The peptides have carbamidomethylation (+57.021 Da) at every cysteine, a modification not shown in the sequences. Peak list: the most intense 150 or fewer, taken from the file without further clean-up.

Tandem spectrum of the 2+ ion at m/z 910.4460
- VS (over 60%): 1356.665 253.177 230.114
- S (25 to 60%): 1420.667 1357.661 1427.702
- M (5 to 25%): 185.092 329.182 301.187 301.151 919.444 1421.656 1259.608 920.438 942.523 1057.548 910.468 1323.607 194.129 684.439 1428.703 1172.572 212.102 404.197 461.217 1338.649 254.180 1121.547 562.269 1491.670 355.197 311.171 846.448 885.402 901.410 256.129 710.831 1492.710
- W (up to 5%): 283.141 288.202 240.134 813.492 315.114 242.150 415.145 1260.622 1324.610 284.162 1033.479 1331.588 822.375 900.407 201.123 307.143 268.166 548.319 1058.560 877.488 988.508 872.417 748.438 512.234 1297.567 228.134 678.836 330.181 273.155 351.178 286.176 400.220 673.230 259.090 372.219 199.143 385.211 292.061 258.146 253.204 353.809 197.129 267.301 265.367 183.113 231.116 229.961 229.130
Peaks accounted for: 288.20: y2+, 548.32: y4+, 748.44: y6+, 877.49: y7+, 1121.55: y9+, 1323.61: y11+, 1420.67: y12+, 710.83: y12++, 1491.67: y13+, 230.11: b3+, 329.18: b4+, 400.22: b5+, 684.44: y6-CH4SO+, 942.52: y8-CH4SO+, 988.51: y8-H2O+, 1057.55: y9-CH4SO+, 1172.57: y10-CH4SO+, 1259.61: y11-CH4SO+, 1356.67: y12-CH4SO+, 678.84: y12-CH4SO++, 1427.70: y13-CH4SO+, 212.10: b3-H2O+, 311.17: b4-H2O+, 301.19: a4+, 242.15: internal-AAV, 256.13: internal-APS, 268.17: internal-VAP, 355.20: internal-VAPS, 415.15: internal-PSDD, 673.23: internal-PSDDEE, 231.12: b3+ isotope, 1058.56: y9-CH4SO+ isotope, 1260.62: y11-CH4SO+ isotope, 1324.61: y11+ isotope, 1357.66: y12-CH4SO+ isotope, 1428.70: y13-CH4SO+ isotope
Leading candidate: SAAVAPSDDEETVM[Oxidation]LLR, confident, 99%
Modifications: oxidation on M14
Monoisotopic mass: 1818.8669 Da
Precursor error: +5.8 ppm
Bonds covered: 9 of 16
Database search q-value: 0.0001
Protein: Uncharacterized protein (LMXM_36_5340, E9ATW8)
Protein positions: 212-228
Order not shown by the fragments: S1-A3, S7-D8, D9-E10, T12-V13, M14-L15, L16-R17

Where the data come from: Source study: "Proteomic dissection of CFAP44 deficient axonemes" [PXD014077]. Sample species: Leishmania mexicana MHOM/GT/2001/U1103. The enzyme used for digestion was trypsin. Which instrument and fragmentation? Q Exactive and HCD.